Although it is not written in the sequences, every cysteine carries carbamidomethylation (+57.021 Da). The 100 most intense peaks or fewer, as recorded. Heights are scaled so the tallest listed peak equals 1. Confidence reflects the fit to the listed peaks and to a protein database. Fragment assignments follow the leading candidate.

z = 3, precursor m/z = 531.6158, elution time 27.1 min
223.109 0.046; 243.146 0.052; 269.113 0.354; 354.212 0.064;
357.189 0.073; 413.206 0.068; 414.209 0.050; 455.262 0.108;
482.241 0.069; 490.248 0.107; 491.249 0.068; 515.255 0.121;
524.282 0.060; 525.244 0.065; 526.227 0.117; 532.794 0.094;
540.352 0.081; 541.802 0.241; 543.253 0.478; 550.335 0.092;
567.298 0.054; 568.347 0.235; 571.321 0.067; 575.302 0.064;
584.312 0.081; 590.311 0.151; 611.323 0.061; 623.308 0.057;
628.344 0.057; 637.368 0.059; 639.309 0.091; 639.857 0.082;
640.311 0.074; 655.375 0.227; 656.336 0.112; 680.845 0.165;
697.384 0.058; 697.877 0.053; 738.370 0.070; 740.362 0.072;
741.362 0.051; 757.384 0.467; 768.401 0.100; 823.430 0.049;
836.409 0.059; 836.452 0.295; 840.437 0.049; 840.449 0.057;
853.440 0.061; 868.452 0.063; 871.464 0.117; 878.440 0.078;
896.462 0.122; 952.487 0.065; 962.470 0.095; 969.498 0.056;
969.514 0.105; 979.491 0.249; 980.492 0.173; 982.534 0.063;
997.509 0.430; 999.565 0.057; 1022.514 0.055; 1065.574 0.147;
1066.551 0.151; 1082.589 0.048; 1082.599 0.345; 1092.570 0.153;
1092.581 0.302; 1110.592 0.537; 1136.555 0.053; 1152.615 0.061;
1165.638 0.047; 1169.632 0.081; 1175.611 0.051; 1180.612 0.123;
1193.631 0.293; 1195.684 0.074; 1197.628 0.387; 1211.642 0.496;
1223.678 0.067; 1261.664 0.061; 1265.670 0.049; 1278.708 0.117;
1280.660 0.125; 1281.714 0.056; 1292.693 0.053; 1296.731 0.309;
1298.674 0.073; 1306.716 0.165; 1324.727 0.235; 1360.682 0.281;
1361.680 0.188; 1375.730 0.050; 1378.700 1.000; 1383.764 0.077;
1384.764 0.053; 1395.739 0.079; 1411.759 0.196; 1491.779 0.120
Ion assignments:
y(2) 269.113
y(7) 836.452
y(9) 1022.514
y(10) 1136.555
y(13) 1378.700
y(14) 1491.779
b(6) 571.321
b(7) 628.344
b(8) 757.384
b(10) 982.534
b(11) 1110.592
b(12) 1211.642
b(13) 1324.727
b(14) 1411.759
y(13)-18 1360.682
y(13)-18(2+) 680.845
b(7)-17 611.323
b(8)-17 740.362
b(11)-18 1092.581
b(12)-18 1193.631
b(13)-18 1306.716
b(14)-18(2+) 697.384
a(11) 1082.599
a(13) 1296.731
a(14) 1383.764
KN internal 243.146
PKQ internal 354.212
GGKN internal 357.189
PKQT internal 455.262
PKQTI internal 568.347
PKQTIS internal 655.375
b(8)-17 13C 741.362
y(13)-18 13C 1361.680
a(14) 13C 1384.764
Putative peptide: TIGGKNGEPKQTISY - 0.99
PTMs: none | Formula: C69H113N19O24 | Calculated monoisotopic mass: 1591.8206 Da | Precursor error: +3.1 ppm | Intensity explained: 52% | Backbone bonds with an ion: 11 of 14 | Precursor neutral mass: 1591.826 Da | Specificity: one end was not made by the enzyme

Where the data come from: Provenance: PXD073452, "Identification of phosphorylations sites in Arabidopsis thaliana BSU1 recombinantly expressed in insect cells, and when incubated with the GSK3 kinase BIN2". In terms of species, the sample is from Arabidopsis thaliana. The proteins underwent chymotrypsin digestion.